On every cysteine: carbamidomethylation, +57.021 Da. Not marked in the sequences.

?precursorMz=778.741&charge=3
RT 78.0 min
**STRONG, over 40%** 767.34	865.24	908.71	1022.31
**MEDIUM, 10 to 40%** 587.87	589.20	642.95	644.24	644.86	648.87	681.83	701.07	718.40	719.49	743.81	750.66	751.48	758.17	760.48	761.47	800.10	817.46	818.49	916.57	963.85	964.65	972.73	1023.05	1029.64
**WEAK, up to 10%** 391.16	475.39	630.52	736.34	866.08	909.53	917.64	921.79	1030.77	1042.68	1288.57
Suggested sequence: QYVQSGDYHNILVVGADKLSK
Posterior probability: 90%
Also possible: none
Mods: none | Explained intensity: 65% | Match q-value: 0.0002 | Source protein: Beta-ketoacyl-[acyl-carrier-protein] synthase III (fabH, A6QFJ3) | Position in protein: 124-144 | Protein's organism: Staphylococcus aureus | Neutral mass: 2333.201 Da | Residues whose order the peaks leave open: G6-I11, G15-D17, K18-K21
Assignments: 391.16 is b3 | 475.39 is y4 | 587.87 is b10-H2O++ | 589.20 is b5-NH3 | 644.24 is b11-H2O++ or y6-NH3 | 648.87 is y18+++ | 681.83 is y19+++ | 701.07 is b19+++ or b12-H2O++ | 718.40 is y7 | 719.49 is y7 M+1 | 736.34 is y20+++ | 750.66 is b13-H2O++ | 800.10 is b14-H2O++ | 817.46 is y8 | 818.49 is y8 M+1 | 865.24 is y16++ | 908.71 is y17++ | 916.57 is y9 | 917.64 is y9 M+1 | 972.73 is y18++ | 1022.31 is y19++ | 1029.64 is y10 | 1030.77 is y10 M+1

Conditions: The sample originates from Staphylococcus aureus subsp. aureus str. Newman. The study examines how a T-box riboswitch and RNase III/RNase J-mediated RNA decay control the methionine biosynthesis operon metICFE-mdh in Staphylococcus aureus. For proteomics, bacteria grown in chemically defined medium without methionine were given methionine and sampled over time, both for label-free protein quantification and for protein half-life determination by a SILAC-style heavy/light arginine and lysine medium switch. Sample conditions: strain: Newman; material: cells; medium: chemically defined medium without methionine; treatment: methionine addition after methionine deprivation; dose: 10 mM methionine; time: 60 min after methionine addition; method: Orbitrap Elite, label-free. Enzyme used for proteolysis: trypsin. Fragmentation = CID. Fragments were measured at unit resolution, so match them within 0.5 m/z.